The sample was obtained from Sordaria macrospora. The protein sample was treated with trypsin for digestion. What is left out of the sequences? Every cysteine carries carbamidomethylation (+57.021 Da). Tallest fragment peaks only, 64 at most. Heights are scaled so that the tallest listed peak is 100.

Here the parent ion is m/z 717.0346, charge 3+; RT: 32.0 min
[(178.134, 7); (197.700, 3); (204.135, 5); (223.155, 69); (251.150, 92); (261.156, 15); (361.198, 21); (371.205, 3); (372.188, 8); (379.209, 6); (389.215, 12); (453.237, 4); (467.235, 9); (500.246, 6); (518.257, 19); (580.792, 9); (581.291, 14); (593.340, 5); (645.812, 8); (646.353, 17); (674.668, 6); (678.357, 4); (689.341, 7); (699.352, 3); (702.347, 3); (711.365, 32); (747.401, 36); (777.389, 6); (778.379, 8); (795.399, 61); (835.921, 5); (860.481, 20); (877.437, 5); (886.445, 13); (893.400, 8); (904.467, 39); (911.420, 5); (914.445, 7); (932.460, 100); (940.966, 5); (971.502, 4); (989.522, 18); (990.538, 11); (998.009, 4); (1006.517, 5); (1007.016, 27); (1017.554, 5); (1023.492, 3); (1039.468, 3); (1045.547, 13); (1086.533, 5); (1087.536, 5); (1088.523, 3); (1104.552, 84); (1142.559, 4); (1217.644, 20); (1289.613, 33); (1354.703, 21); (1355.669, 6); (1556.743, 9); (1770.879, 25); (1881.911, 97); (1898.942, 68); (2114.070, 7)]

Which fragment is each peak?
y2 = 204.14, a2 = 223.16, b2 = 251.15, y3 = 261.16, b3-H2O = 361.20, y4-H2O = 371.21, y4-NH3 = 372.19, b3 = 379.21, y4 = 389.22, y5-H2O = 500.25, y5 = 518.26, b10++ = 580.79, b5 = 593.34, y6 = 646.35, p-NH3+++ = 711.37, y7 = 747.40, b7-H2O = 777.39, b7-NH3 = 778.38, b7 = 795.40, y8 = 860.48, y16-NH3++ = 877.44, a8 = 904.47, b8-H2O = 914.45, b8 = 932.46, y17-H2O++ = 940.97, y9 = 989.52, y18-NH3++ = 998.01, y18++ = 1006.52, a9 = 1017.55, b9 = 1045.55, y10-H2O = 1086.53, y10-NH3 = 1087.54, y10 = 1104.55, b10-H2O = 1142.56, y11 = 1217.64, b11 = 1289.61, y12 = 1354.70, y14 = 1556.74, y16 = 1770.88, y17-NH3 = 1881.91, y17 = 1898.94

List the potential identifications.
HLQTLSDHIDEITKEQGGK
Confidence: confident, 99%

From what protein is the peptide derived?
ATPase inhibitor, mitochondrial (SMACR_00626, A0A8S8ZYI3), residues 75 to 93.